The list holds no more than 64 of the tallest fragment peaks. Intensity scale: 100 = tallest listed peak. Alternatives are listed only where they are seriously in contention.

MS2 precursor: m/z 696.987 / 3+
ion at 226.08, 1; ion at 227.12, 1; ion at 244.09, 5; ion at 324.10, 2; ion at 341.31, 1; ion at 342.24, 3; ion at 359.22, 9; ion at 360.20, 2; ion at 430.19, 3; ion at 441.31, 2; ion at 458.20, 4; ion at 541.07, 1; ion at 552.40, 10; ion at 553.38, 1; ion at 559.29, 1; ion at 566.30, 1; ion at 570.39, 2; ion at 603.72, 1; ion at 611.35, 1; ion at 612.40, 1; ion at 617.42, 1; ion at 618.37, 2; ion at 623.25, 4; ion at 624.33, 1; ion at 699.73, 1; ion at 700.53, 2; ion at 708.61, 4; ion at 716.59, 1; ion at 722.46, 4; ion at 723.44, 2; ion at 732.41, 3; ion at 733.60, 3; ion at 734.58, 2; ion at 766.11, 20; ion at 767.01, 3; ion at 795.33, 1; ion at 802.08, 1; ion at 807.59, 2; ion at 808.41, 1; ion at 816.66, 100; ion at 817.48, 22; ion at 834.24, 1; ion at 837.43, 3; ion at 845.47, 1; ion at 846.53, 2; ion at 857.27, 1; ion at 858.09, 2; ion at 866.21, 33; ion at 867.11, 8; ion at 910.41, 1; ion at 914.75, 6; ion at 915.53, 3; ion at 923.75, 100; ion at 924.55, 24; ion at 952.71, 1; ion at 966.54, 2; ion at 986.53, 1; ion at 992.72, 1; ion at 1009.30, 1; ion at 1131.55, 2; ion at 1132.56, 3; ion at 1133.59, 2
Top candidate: DQDVTDQIAHEDVGNFASK (confident, 99%)
Modifications: none
Chemical formula: C87H133N25O35
Monoisotopic mass: 2087.9396 Da
Matched intensity: 71%
Bonds covered: 10 of 18
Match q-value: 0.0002
Source protein: Cytidylate kinase (cmk, Q6MP09)
Residues: 81-99
Species: Bdellovibrio bacteriovorus
Peak assignments:
| m/z | ion |
|---|---|
| 623.25 | y6 |
| 722.46 | y7 |
| 837.43 | y8 |
| 966.54 | y9 |
| 552.40 | y10++ |
| 708.61 | y13++ |
| 766.11 | y14++ |
| 816.66 | y15++ |
| 866.21 | y16++ |
| 923.75 | y17++ |
| 244.09 | b2 |
| 359.22 | b3 |
| 458.20 | b4 |
| 807.59 | y15-H2O++ |
| 342.24 | b3-NH3 |
| 360.20 | b3 isotope |
| 624.33 | y6 isotope |
| 723.44 | y7 isotope |

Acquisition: Recorded for this sample: organism: Bdellovibrio bacteriovorus; material: cells; extract: sucrose gradient top fraction (soluble cytosolic proteins); method: LTQ Orbitrap Velos, CID, 120 min stepped gradient. The enzyme used for digestion was trypsin. Fragmentation was carried out by CID. The fragment scans are low resolution (about ±0.5 m/z).